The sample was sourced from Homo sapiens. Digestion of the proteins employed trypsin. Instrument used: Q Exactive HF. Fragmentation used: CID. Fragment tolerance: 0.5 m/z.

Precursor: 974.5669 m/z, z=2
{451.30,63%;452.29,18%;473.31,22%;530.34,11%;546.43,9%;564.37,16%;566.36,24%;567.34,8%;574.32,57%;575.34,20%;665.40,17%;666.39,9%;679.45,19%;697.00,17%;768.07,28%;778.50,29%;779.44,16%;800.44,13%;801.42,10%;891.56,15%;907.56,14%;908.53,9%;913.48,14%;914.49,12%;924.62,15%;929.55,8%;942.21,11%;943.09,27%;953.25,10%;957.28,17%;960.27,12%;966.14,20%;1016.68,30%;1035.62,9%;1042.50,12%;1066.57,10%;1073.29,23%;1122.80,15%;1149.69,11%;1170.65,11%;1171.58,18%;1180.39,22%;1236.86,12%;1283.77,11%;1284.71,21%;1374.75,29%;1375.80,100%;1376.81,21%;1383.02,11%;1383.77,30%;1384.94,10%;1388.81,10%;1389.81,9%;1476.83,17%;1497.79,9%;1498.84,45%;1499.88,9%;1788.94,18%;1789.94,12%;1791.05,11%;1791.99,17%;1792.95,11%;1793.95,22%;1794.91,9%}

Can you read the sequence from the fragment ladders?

Charge 2+ and m/z 974.5669 put the neutral mass of the precursor at 1947.119 Da.

y series read C-terminus first; origin at water plus a proton (19.018):
y1 451.30: +432.28 = K(+304.21)
y2 566.36: +115.06 = D
y3 665.40: +99.04 = V
y4 778.50: +113.10 = L/I
y5 907.56: +129.06 = E
y6 1035.62: +128.06 = Q
y ion 1374.75: +339.13 = a gap of unknown composition
Gap from the last y ion to MH+: 573.38 = a gap that fits L/I + R, after taking off the terminal +304.21 (order open)

For the b series, read from the N-terminus and start from a proton (1.007):
b2 473.31: +472.30 = a gap that fits A + P, after taking off the terminal +304.21 (order open)
b3 574.32: +101.01 = T
b5 800.44: +226.12 = a gap that fits E + P, or L/I + L/I (order open)
b6 913.48: +113.04 = L/I
b8 1170.65: +257.17 = a gap that fits A + W, or C(+57.02) + P, or E + Q, or R + T (order open)
b9 1283.77: +113.12 = L/I
b11 1497.79: +214.02 = a gap that fits D + V, or L/I + T (order open)
Beyond the last b ion, up to the whole peptide (MH+, less water): 432.33 = K(+304.21)

What the steps support is [gap 472.30]T[gap 226.12]LQELVDK[TMTpro]; they leave the rest open. Mass does not tell L from I, so L stands for either.

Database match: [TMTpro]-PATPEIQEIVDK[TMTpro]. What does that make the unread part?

472.30: [TMTpro]-PA, 472.297 by calculation
226.12: PE, 226.095 by calculation
The whole peptide comes to 1947.117 Da, against 1947.119 measured.

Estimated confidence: 0.99
Fragment assignments: 451.30 = y1; 566.36 = y2; 665.40 = y3; 778.50 = y4; 907.56 = y5; 1035.62 = y6; 1374.75 = y9; 473.31 = b2; 574.32 = b3; 800.44 = b5; 913.48 = b6; 1170.65 = b8; 1283.77 = b9; 1497.79 = b11; 546.43 = a3; 452.29 = y1 13C; 567.34 = y2 13C; 575.34 = b3 13C; 666.39 = y3 13C; 779.44 = y4 13C; 908.53 = y5 13C